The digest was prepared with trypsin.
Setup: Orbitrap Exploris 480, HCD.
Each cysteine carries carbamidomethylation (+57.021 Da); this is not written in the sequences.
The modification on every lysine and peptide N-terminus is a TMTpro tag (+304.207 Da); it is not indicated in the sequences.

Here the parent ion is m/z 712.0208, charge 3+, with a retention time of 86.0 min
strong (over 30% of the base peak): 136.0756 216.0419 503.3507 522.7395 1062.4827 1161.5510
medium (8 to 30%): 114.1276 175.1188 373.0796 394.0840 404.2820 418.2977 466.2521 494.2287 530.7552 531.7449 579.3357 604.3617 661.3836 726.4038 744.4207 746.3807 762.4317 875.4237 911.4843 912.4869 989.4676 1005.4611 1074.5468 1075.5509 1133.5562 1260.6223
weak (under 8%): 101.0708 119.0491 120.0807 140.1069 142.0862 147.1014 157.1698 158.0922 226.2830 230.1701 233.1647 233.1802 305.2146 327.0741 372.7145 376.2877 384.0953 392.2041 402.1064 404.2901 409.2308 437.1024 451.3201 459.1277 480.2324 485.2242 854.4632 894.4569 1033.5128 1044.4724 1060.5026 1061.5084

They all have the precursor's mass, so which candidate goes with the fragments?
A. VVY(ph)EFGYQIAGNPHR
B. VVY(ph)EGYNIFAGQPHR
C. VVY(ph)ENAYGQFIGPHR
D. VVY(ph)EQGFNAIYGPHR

Answer: C

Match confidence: secure
Assigned peaks: imm. Q at 101.07; imm. F at 120.08; imm. Y at 136.08; y1-NH3 at 158.09; y1 at 175.12; imm. Y(ph) at 216.04; intact tag at 305.21; a1 at 376.29; y3-NH3 at 392.20; b1 at 404.28; y3 at 409.23; y4 at 466.25; b2 at 503.35; y5 at 579.34; y6 at 726.40; b3 at 746.38; y7 at 854.46; b4 at 875.42; y8-NH3 at 894.46; y8 at 911.48; y8 iso1 at 912.49; b5 at 989.47; b6 at 1060.50; b6 iso1 at 1061.51; y9 at 1074.55; y9 iso1 at 1075.55